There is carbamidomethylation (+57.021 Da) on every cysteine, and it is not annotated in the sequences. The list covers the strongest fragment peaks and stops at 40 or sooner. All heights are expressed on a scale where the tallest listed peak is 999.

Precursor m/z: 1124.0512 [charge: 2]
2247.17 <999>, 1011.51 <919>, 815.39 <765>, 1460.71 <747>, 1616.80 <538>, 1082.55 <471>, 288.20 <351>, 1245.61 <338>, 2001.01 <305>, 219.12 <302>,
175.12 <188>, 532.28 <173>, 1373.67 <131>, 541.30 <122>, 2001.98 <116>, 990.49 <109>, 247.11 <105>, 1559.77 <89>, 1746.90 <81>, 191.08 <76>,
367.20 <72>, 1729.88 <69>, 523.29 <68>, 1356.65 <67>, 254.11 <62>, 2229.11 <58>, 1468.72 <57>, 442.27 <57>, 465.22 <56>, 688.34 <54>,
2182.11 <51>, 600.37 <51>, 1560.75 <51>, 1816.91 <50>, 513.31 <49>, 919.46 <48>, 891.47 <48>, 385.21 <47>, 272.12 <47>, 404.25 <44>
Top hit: M(ox)VPSSLGVSQYAPVPADEDLR (99%)
PTMs: oxidation on M1 | Elemental formula: C97H155N25O34S | Calculated mass: 2246.0889 Da | Share of listed intensity explained: 75% | Bond coverage: 14 of 20 | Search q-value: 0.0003 | Protein: Thiamine pyrophosphate-containing protein YdaP (ydaP, A0ABY3YWH3) | Residues: 179-199 | Order taken from the database: M1-V2, P3-S4, P13-V14, P15-D17, E18-D19
Fragment annotation:
y1 175.12
y2 288.20
y4 532.28
y7 815.39
y9 1011.51
y10 1082.55
y11 1245.61
y12 1373.67
y13 1460.71
y14 1559.77
y15 1616.80
y16 1729.88
y17 1816.91
y19 2001.01
b2 247.11
b7 688.34
y12-NH3 1356.65
b4-CH4SO 367.20
a2 219.12
internal PSS-H2O 254.11
internal PSS 272.12
internal PSSL 385.21
internal PSSLGV 541.30

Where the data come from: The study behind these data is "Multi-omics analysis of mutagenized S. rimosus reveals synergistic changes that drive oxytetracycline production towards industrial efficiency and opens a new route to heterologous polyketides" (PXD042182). The material is from Streptomyces rimosus subsp. rimosus. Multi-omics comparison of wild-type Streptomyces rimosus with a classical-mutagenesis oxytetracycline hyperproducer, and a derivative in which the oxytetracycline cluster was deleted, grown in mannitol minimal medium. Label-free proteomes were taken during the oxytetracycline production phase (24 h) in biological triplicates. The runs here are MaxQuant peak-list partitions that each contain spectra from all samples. Sample conditions: material: cells. Digestion protease: trypsin. Mass spectrometer: Q Exactive HF. These are deconvoluted peaks, so an ion of higher charge, the precursor included, can appear at its 1+ m/z.